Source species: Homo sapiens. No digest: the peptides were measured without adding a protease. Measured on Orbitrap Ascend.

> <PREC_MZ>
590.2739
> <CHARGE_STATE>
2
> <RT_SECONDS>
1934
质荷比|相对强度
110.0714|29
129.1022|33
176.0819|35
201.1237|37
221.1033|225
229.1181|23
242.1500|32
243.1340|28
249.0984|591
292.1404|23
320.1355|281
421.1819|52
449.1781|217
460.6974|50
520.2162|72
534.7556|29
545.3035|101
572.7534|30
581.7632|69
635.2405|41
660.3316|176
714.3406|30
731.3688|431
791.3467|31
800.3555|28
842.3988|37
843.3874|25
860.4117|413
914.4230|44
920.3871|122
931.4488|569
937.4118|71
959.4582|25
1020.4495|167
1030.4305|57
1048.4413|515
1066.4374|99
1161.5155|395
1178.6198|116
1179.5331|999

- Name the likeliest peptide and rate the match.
  (-17.03)-QHAEADREQL
Posterior probability: 0.99

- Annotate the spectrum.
  545.3035  y4
660.3316  y5
731.3688  y6
860.4117  y7
931.4488  y8
534.7556  y9++
249.0984  b2
320.1355  b3
449.1781  b4
520.2162  b5
635.2405  b6
791.3467  b7
920.3871  b8
460.6974  b8++
1048.4413  b9
242.1500  y2-H2O
243.1340  y2-NH3
714.3406  y6-NH3
842.3988  y7-H2O
843.3874  y7-NH3
914.4230  y8-NH3
1030.4305  b9-H2O
221.1033  a2
292.1404  a3
421.1819  a4
1020.4495  a9
581.7632  precursor-NH3++
1179.5331  precursor
110.0714  immonium H

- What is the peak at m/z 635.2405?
  m/z: 635.2405 | Ion: b6 | Description: the first 6 residues (QHAEAD), charge 1+

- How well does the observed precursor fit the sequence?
  The calculated m/z comes out at 590.2731, for an error of +1.4 ppm.